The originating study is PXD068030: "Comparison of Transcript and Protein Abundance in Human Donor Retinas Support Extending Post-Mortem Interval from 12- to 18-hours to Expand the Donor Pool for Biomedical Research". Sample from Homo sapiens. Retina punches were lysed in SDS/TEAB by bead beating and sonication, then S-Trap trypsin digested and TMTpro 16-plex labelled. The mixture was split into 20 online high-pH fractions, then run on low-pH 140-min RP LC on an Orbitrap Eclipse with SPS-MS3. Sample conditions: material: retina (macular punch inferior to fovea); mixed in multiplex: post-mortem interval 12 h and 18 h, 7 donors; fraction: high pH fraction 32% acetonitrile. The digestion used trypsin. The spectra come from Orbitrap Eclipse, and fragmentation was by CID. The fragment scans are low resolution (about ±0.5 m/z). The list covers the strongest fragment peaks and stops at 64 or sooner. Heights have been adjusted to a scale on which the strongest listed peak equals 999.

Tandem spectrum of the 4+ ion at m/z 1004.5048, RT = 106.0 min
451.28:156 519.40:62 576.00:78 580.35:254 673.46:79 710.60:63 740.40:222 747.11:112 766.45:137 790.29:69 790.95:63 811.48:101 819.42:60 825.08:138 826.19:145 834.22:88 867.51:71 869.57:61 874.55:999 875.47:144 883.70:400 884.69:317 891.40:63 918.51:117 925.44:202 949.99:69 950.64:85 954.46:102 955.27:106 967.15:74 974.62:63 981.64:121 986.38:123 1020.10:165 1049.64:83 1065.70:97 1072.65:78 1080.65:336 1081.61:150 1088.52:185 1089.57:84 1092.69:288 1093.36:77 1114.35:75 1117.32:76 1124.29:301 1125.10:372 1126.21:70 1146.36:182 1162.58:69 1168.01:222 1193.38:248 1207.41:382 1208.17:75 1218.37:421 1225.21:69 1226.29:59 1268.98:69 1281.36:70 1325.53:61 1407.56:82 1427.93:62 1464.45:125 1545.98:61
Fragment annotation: 451.28 y1; 580.35 y2; 740.40 y3; 811.48 y4; 925.44 y5; 1088.52 y6; 1218.37 y19++; 673.46 b9++; 747.11 b10++; 834.22 b12++; 883.70 b13++; 981.64 b15++; 1124.29 b18++; 1168.01 b19++; 1225.21 b20++; 1407.56 b23++; 1464.45 b24++; 1545.98 b25++; 1065.70 b17-H2O++; 1089.57 y6 isotope
Candidate sequences:
  [TMTpro]-DAFEHIVTQFSSVPVSVVSDSYDIYNAC[Carbamidomethyl]EK[TMTpro] - 99%
Mods: a TMTpro tag on the N-terminus, carbamidomethylation on C28 and a TMTpro tag on K30 | Formula: C167[13C]14H274N38[15N]4O58S | Cleavages seen: 16 of 29 | From protein: Nicotinamide phosphoribosyltransferase (NAMPT, P43490) | Position in protein: 260-289 | Stretches of unproven order: D1-Q9, P14-V15, S16-V18, S21-D23